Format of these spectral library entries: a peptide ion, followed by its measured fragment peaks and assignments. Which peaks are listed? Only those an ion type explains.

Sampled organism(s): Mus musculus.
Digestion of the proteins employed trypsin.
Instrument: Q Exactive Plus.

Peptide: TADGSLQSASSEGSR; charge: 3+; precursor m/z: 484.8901
74.061 Th, 33 (a1)
84.045 Th, 63 (immonium E-18)
86.097 Th, 100 (immonium L/I)
88.040 Th, 8 (immonium D)
101.071 Th, 57 (immonium Q)
102.055 Th, 13 (immonium E)
131.081 Th, 12 (internal SA-28)
141.065 Th, 4 (internal SA-18)
145.097 Th, 67 (a2)
147.076 Th, 9 (internal SS-28)
155.081 Th, 7 (b2-18)
157.060 Th, 8 (internal SS-18)
158.092 Th, 9 (y1-17)
159.075 Th, 18 (internal SA)
173.092 Th, 34 (b2)
175.071 Th, 5 (internal SS)
175.119 Th, 29 (y1)
216.097 Th, 9 (y4-17^2)
217.081 Th, 5 (internal SE)
242.076 Th, 11 (internal DGS-18)
242.149 Th, 4 (internal LQ)
260.087 Th, 16 (internal DGS)
288.119 Th, 7 (b3)
302.143 Th, 4 (y3-17)
319.171 Th, 35 (y3)
414.162 Th, 16 (b5-18)
432.170 Th, 11 (b5)
448.215 Th, 18 (y4)
527.245 Th, 12 (b6-18)
535.244 Th, 32 (y5)
545.259 Th, 9 (b6)
622.276 Th, 60 (y6)
693.318 Th, 24 (y7)
762.333 Th, 9 (y8-18)
780.346 Th, 34 (y8)
Match probability: 99%

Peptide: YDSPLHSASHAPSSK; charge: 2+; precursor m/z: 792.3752
110.071 Th, 15 (immonium H)
129.102 Th, 9 (y1-18)
136.076 Th, 8 (immonium Y)
147.113 Th, 8 (y1)
183.149 Th, 5 (internal PL-28)
185.092 Th, 4 (internal SP)
211.144 Th, 3 (internal PL)
216.134 Th, 3 (y2-18)
234.145 Th, 12 (y2)
251.103 Th, 3 (a2)
254.113 Th, 8 (internal PSS-18)
272.124 Th, 4 (internal PSS)
279.098 Th, 11 (b2)
321.176 Th, 11 (y3)
366.129 Th, 10 (b3)
400.220 Th, 12 (y4-18)
418.228 Th, 100 (y4)
435.238 Th, 4 (internal SPLH)
489.266 Th, 23 (y5)
495.747 Th, 3 (y10-18^2)
504.745 Th, 21 (y10^2)
548.257 Th, 4 (b10^2)
583.767 Th, 8 (b11^2)
593.305 Th, 3 (internal PLHSAS)
600.809 Th, 3 (y12-18^2)
609.812 Th, 29 (y12^2)
626.328 Th, 9 (y6)
644.326 Th, 11 (y13-18^2)
653.328 Th, 52 (y13^2)
685.330 Th, 9 (a6)
710.319 Th, 3 (b14-18^2)
710.837 Th, 3 (y14^2)
713.339 Th, 22 (b6)
783.371 Th, 18 (parent-18^2)
784.395 Th, 15 (y8)
800.356 Th, 8 (b7)
853.397 Th, 8 (b8-18)
871.422 Th, 41 (y9)
940.417 Th, 7 (b9-18)
958.429 Th, 4 (b9)
990.474 Th, 4 (y10-18)
1008.479 Th, 29 (y10)
1067.495 Th, 4 (a10)
1077.479 Th, 12 (b10-18)
1095.490 Th, 13 (b10)
1121.581 Th, 9 (y11)
1148.512 Th, 9 (b11-18)
1166.520 Th, 34 (b11)
1218.623 Th, 5 (y12)
Match probability: 99%

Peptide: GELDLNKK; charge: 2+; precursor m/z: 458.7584
84.045 Th, 6 (immonium E-18)
84.081 Th, 17 (immonium K-17)
86.097 Th, 100 (immonium L/I)
87.056 Th, 3 (immonium N)
102.055 Th, 12 (immonium E)
129.102 Th, 29 (y1-18)
130.086 Th, 7 (y1-17)
147.112 Th, 13 (y1)
159.076 Th, 89 (a2)
187.071 Th, 76 (b2)
201.123 Th, 10 (internal LD-28)
228.133 Th, 2 (internal LN)
229.117 Th, 11 (internal LD)
243.145 Th, 15 (internal NK)
257.197 Th, 2 (y2-18)
275.207 Th, 13 (y2)
300.154 Th, 2 (b3)
309.182 Th, 2 (y5^2)
343.160 Th, 6 (internal DLN)
356.230 Th, 2 (internal LNK)
356.719 Th, 2 (y6-18^2)
365.726 Th, 33 (y6^2)
372.224 Th, 6 (y3-17)
389.250 Th, 15 (y3)
415.180 Th, 3 (b4)
421.241 Th, 23 (y7-18^2)
430.246 Th, 3 (y7^2)
456.243 Th, 2 (internal LDLN)
485.305 Th, 3 (y4-17)
502.333 Th, 32 (y4)
600.338 Th, 6 (y5-17)
617.359 Th, 55 (y5)
713.422 Th, 2 (y6-17)
730.445 Th, 40 (y6)
Match probability: 99%